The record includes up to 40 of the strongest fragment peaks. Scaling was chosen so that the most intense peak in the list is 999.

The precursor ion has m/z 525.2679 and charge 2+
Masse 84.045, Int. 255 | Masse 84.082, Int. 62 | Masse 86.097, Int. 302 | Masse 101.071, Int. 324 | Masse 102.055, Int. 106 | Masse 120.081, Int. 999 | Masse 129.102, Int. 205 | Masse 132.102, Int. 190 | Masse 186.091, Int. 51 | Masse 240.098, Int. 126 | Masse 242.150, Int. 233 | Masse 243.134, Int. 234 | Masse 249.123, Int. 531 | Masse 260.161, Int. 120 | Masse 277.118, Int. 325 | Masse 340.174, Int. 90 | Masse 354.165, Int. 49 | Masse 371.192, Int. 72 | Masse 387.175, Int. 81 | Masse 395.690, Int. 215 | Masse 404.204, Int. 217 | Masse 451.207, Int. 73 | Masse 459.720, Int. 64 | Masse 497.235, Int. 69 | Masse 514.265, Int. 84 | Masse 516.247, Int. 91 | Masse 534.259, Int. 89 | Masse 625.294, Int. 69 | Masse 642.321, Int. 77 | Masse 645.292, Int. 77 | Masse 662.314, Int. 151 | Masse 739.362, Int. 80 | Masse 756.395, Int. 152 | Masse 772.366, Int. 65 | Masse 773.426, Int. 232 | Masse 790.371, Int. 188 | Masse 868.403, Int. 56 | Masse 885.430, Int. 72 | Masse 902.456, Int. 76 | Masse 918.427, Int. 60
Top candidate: FEKEQQQL (99%)
Modified residues: none | Matched intensity: 80% | Bonds covered: 6 of 7 | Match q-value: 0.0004 | Protein match: Integrin beta-7 (ITGB7, P26010) | Position in protein: 761-768 | Precursor neutral mass: 1048.521 Da | Order taken from the database: K3-E4
Explained peaks: 132.10 is y1 +L | 260.16 is y2 +Q | 902.46 is y7 | 277.12 is b2 +FE | 534.26 is b4 +KE | 662.31 is b5 +Q | 790.37 is b6 +Q | 395.69 is b6^2 | 918.43 is b7 +Q | 459.72 is b7^2 | 242.15 is y2-H2O | 243.13 is y2-NH3 | 371.19 is y3-NH3 | 756.40 is y6-NH3 | 885.43 is y7-NH3 | 516.25 is b4-H2O | 645.29 is b5-NH3 | 772.37 is b6-H2O | 387.18 is b6-NH3^2 | 451.21 is b7-NH3^2 | 249.12 is a2 | 514.27 is internal KEQQ | 84.05 is imm. E-H2O | 84.08 is imm. K-NH3 | 86.10 is imm. L/I | 101.07 is imm. Q | 102.06 is imm. E | 120.08 is imm. F

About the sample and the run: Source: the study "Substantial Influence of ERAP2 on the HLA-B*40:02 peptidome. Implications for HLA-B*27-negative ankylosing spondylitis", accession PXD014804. Taxonomy: Homo sapiens. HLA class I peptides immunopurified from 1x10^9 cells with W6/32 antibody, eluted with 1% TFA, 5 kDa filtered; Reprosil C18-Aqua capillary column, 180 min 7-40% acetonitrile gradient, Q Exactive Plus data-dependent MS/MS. Conditions of this sample: strain: HMy2.C1R transfected with HLA-B*40:02; material: B lymphoblastoid cells; extract: HLA class I-bound peptides (W6/32 immunoaffinity, acid elution). No protease was used to prepare these peptides. The data were collected using HCD fragmentation.